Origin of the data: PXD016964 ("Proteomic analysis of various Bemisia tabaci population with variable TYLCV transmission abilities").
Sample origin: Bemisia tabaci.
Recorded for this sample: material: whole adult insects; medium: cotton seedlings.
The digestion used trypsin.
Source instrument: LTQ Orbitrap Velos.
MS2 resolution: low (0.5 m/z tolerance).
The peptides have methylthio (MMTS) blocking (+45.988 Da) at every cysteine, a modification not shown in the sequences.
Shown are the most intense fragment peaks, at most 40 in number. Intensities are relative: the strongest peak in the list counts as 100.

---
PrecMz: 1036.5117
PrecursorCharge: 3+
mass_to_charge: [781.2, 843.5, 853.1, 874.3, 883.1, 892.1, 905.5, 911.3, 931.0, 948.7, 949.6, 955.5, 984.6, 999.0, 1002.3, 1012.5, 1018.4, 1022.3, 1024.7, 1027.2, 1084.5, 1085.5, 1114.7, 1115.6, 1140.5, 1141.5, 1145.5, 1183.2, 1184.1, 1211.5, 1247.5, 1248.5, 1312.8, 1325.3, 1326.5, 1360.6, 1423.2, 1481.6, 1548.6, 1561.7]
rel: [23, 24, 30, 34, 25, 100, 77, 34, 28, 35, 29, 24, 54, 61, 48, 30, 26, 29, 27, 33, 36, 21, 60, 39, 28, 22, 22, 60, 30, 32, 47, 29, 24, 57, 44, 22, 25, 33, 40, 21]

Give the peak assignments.
843.5 y15^2, 874.3 b15^2, 883.1 y16-18^2, 892.1 y16^2, 931.0 b16^2, 948.7 y17^2, 984.6 y18^2, 999.0 y26^3, 1012.5 b17^2, 1027.2 b8, 1084.5 y10, 1085.5 y10+i, 1114.7 y20^2, 1140.5 b9, 1141.5 b9+i, 1145.5 b19^2, 1183.2 y21^2, 1211.5 b10, 1247.5 y11, 1248.5 y11+i, 1325.3 b11, 1326.5 b11+i, 1360.6 y12, 1423.2 b25-17^2 or b25-18^2, 1481.6 b26^2, 1548.6 y14

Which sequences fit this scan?
LNQEEEHFIANPHGMLYHELTASSLVK, 99%

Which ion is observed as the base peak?
Assignment for m/z 892.1: y16^2, i.e. the last 16 residues (PHGMLYHELTASSLVK), charge 2+.

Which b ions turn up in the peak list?
b8, b9, b10, b11, b15, b16, b17, b19 and b26.

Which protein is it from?
Class II aldolase/adducin N-terminal domain-containing protein (BEMITA_LOCUS12856, A0A9P0F8T5), residues 150 to 176.

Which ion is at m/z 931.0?
The peak at m/z 931.0 is assigned to b16^2, which represents the first 16 residues (LNQEEEHFIANPHGML), charge 2+.